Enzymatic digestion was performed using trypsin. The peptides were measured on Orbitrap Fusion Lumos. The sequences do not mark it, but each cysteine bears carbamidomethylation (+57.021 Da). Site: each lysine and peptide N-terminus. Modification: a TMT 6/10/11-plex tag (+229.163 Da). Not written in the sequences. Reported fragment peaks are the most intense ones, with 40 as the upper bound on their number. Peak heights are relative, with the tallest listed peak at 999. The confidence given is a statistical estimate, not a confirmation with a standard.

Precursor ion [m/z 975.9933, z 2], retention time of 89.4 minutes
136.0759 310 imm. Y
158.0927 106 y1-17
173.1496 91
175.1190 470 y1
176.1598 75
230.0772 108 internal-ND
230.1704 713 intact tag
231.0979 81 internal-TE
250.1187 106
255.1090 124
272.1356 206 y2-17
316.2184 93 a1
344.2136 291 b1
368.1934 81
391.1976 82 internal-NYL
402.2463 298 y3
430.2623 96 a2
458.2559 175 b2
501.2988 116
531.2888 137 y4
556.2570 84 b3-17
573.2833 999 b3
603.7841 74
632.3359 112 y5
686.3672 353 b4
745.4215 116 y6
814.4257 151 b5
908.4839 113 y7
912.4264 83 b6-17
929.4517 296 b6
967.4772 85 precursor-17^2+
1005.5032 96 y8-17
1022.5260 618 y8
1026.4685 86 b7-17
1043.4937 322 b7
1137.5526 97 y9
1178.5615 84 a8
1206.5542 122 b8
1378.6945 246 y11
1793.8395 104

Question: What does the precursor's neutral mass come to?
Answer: (m/z − 1.00728) × 2 = 1949.972 Da.

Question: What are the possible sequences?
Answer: NNDLQDNYLTELNR
Confidence in the match: almost certain